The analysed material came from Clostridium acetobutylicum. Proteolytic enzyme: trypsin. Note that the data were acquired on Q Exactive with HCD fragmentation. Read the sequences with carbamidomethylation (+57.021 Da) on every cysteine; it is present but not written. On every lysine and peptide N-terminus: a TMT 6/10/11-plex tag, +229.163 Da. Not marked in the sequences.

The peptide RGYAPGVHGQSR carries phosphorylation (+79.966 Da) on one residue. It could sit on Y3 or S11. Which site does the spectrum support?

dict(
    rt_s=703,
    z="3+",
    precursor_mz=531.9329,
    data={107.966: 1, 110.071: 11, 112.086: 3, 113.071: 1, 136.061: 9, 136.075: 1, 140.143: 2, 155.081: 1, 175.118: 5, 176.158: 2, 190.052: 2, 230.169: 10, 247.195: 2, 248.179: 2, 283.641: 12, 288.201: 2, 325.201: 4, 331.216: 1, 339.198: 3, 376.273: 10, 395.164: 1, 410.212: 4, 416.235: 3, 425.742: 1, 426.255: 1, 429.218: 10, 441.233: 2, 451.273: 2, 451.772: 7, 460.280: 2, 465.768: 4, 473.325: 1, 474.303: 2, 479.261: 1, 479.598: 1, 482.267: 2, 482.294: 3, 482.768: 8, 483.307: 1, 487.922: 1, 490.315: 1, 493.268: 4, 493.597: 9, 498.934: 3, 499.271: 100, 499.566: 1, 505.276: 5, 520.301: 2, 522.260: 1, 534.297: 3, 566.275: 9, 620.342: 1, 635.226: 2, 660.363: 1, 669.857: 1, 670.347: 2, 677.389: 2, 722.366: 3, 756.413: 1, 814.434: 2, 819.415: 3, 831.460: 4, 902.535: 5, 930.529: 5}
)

The site turns out to be S11: RGYAPGVHGQS[Phospho]R. Compatible with b7^2 at 465.768, b6 at 831.460 and b7 at 930.529: S11. Not compatible: Y3.

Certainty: confident
Assignments: 110.071 Imm-H | 112.086 Imm-R-NH3 | 136.075 Imm-Y | 155.081 int. PG | 175.118 y1 | 230.169 whole tag | 283.641 y5-H3PO4^2 | 339.198 b4^2 | 410.212 y8-H3PO4^2 | 416.235 b6^2 | 429.218 y4-H3PO4 | 465.768 b7^2 | 499.271 p-H3PO4^3 | 534.297 b8^2 | 566.275 y5-H3PO4 | 660.363 b4-NH3 | 677.389 b4 | 722.366 y7-H3PO4 | 814.434 b6-NH3 | 819.415 y8-H3PO4 | 831.460 b6 | 902.535 a7 | 930.529 b7